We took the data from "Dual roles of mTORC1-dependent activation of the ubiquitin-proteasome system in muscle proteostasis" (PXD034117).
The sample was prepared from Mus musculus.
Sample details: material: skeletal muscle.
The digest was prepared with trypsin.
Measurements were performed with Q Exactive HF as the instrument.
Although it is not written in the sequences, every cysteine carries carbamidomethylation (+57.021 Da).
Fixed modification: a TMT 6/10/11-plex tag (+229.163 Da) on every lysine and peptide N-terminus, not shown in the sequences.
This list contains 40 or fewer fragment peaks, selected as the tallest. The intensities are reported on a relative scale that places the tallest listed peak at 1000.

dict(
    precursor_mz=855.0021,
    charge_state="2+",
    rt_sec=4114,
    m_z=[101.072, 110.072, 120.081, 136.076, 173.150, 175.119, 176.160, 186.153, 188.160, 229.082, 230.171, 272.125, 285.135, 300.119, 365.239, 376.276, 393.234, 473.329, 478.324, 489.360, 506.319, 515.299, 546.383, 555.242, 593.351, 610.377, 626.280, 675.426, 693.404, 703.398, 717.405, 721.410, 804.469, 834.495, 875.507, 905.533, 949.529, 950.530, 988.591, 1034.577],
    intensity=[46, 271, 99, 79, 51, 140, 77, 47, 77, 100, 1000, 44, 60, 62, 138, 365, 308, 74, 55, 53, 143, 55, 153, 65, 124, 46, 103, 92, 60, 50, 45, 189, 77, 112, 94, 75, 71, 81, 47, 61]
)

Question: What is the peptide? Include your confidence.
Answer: YLSQLAEEGLK - 0.99

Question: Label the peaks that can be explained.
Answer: {"101.07": "imm Q", "136.08": "imm Y", "230.17": "tag ion", "365.24": "a1", "376.28": "y1", "393.23": "b1", "478.32": "a2", "489.36": "y2", "506.32": "b2", "546.38": "y3", "593.35": "b3", "675.43": "y4", "703.40": "b4-18", "721.41": "b4", "804.47": "y5", "834.50": "b5", "875.51": "y6", "905.53": "b6", "988.59": "y7", "1034.58": "b7"}

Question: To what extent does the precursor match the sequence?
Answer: The mass error is +4.9 ppm, as the calculated m/z is 854.9979.

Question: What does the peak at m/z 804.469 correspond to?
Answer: The peak at m/z 804.469 is the ion y5, which here means the last 5 residues (EEGLK), charge 1+.